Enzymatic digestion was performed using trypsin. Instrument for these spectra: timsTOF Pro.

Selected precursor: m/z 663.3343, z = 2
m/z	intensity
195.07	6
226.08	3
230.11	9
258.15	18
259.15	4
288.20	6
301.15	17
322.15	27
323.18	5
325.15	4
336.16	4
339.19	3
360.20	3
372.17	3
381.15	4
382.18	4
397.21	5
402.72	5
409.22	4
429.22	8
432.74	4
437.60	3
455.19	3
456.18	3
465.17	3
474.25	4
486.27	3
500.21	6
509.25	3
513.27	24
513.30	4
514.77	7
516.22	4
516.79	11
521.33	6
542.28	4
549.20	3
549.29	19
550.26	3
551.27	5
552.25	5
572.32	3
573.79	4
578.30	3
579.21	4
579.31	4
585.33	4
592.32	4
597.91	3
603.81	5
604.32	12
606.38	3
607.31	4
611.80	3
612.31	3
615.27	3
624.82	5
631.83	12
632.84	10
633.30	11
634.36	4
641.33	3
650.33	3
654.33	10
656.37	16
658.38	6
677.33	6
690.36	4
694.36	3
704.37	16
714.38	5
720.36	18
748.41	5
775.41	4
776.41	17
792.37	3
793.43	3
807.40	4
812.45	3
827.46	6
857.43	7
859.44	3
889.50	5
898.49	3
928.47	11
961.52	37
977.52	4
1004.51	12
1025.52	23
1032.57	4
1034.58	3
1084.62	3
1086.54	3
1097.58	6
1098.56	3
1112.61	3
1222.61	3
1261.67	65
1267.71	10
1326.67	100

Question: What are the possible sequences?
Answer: TQAPAHAVLDM(ox)R
Confidence in the match: 0.99

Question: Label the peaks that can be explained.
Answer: 230.11 -> b2, 258.15 -> y2-CH4SO, 301.15 -> b3, 322.15 -> y2, 429.22 -> y7++, 486.27 -> y4-CH4SO, 513.27 -> y9++, 550.26 -> y4, 585.33 -> y5-CH4SO, 603.81 -> y11-H2O++, 654.33 -> parent-H2O++, 656.37 -> y6-CH4SO, 677.33 -> b7, 720.36 -> y6, 748.41 -> a8, 776.41 -> b8, 793.43 -> y7-CH4SO, 857.43 -> y7, 889.50 -> b9, 928.47 -> y8, 961.52 -> y9-CH4SO, 1004.51 -> b10, 1025.52 -> y9

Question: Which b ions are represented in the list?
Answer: b2, b3, b7, b8, b9 and b10.